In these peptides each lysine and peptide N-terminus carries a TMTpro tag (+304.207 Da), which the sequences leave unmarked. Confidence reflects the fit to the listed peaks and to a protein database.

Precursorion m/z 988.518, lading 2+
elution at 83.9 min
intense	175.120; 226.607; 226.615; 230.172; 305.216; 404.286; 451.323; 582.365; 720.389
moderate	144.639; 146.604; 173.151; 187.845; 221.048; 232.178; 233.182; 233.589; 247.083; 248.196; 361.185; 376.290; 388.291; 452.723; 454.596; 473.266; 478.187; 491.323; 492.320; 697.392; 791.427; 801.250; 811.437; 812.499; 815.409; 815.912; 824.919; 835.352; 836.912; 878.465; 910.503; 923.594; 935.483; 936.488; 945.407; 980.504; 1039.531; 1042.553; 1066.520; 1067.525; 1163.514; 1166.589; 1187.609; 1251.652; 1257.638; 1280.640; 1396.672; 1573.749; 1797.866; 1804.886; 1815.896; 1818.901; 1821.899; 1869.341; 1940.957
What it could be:
  VSNDASGMVNDMK [99%]
Modified residues: only the fixed ones; Chemical formula: C69[13C]14H140N18[15N]4O28S2; Theoretical neutral mass: 1975.0000 Da; Matched intensity: 31%; Cleavages seen: 11 of 12; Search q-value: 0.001; Protein's organism: Mus musculus; Neutral mass: 1975.021 Da
Identified fragments: 451.323 -> y1 | 404.286 -> b1 | 305.216 -> tag ion | 720.389 -> b4 | 582.365 -> y2 | 811.437 -> y4 | 376.290 -> a1 | 910.503 -> y5 | 697.392 -> y3 | 878.465 -> b6 | 935.483 -> b7 | 791.427 -> b5 | 1066.520 -> b8 | 491.323 -> b2

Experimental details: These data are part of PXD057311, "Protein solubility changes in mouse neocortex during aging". Sample from Mus musculus. The sample: run type: fraction series; material: neocortex; fraction: basic pH fraction 64. Digestion protease: trypsin. Tandem mass spectra were obtained on Orbitrap Exploris 480 by means of HCD fragmentation.